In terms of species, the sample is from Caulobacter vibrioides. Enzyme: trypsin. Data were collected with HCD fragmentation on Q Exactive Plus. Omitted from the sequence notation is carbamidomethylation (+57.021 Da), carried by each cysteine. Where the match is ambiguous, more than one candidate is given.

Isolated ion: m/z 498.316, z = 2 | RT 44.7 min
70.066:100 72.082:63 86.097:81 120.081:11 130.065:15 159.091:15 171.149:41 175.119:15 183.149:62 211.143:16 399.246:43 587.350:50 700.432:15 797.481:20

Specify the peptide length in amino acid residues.
9 amino acid residues.

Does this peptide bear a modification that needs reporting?
No, none to report.

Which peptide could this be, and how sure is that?
VVPLIEAVR
Est. probability: 99%

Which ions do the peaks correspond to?
y(1) = 175.119 | y(5) = 587.350 | y(6) = 700.432 | y(7) = 797.481 | y(7)++ = 399.246 | a(2) = 171.149 | int PL-CO = 183.149 | int PL = 211.143 | imm P = 70.066 | imm V = 72.082 | imm L/I = 86.097

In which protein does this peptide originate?
Dihydropteroate synthase (CCNA_03332, A0A0H3CCU6), residues 70 to 78.

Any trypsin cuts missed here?
Zero.